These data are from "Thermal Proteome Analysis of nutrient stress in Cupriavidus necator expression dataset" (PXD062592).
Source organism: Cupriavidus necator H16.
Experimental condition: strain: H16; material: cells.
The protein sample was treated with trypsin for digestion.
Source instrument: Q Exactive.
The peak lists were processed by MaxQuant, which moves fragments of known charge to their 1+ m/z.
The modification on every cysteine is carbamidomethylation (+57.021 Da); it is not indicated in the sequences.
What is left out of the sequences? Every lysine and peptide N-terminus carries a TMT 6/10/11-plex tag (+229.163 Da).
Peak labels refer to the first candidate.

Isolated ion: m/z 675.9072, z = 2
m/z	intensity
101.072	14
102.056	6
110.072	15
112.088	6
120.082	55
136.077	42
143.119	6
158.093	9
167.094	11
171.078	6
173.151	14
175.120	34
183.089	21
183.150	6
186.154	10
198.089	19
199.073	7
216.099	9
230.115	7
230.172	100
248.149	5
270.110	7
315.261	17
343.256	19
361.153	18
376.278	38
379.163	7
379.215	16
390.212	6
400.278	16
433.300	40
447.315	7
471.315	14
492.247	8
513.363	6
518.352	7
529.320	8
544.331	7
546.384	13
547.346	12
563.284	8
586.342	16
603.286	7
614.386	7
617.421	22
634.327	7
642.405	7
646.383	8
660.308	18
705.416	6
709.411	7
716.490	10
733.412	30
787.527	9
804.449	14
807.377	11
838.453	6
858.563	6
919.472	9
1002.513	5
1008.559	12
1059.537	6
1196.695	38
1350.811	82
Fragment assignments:
102.056 → immonium E
120.082 → immonium F
230.172 → intact tag
315.261 → a(1)
343.256 → b(1)
376.278 → y(1)
400.278 → b(2)
433.300 → y(2)
513.363 → b(3)
544.331 → y(3)-H2O
642.405 → b(4)
709.411 → y(4)
838.453 → y(5)
1008.559 → y(7)
1350.811 → precursor
Putative peptide: IGLEFEGK
ID confidence: confident
Modified residues: only the fixed ones
Formula: C57[13C]8H105N11[15N]2O17
Theoretical neutral mass: 1349.7960 Da
Precursor error: +2.8 ppm
From protein: Ribosome maturation factor RimP (rimP, Q0K9B7)
Taxon: Cupriavidus necator
Measured neutral mass: 1349.800 Da
Order not shown by the fragments: F5-E6